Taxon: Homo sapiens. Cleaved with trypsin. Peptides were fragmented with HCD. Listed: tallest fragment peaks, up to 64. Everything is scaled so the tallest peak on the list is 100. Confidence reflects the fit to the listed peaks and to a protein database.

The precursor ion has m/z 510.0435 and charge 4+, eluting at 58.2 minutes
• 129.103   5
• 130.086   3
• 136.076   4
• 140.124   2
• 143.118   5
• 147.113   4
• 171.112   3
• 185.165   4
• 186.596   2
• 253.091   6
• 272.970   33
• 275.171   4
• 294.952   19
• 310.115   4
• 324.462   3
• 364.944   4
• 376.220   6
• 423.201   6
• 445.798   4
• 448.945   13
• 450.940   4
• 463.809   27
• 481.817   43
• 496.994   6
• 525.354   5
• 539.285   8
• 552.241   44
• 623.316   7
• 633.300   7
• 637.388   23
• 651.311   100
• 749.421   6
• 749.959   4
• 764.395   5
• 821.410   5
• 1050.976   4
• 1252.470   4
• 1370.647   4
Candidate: DHGLEVLGLVRVPLYTQK - 0.99
Modifications: none
Precursor mass error: +1.5 ppm
Matched intensity: 58%
Cleavages seen: 12 of 17
Neutral mass: 2036.145 Da
Order taken from the database: D1-H2, L9-V12, P13-L14
Fragment annotation:
mz,ion
651.311,b6
552.241,b5
637.388,y11 2+
539.285,y4
633.300,b6-H2O
623.316,a6
253.091,b2
376.220,y3
749.421,y6
423.201,b4
129.103,y1-H2O
821.410,b8
143.118,internal GL-CO
764.395,b7
310.115,b3
136.076,imm(Y)
147.113,y1
275.171,y2
130.086,y1-NH3
171.112,internal GL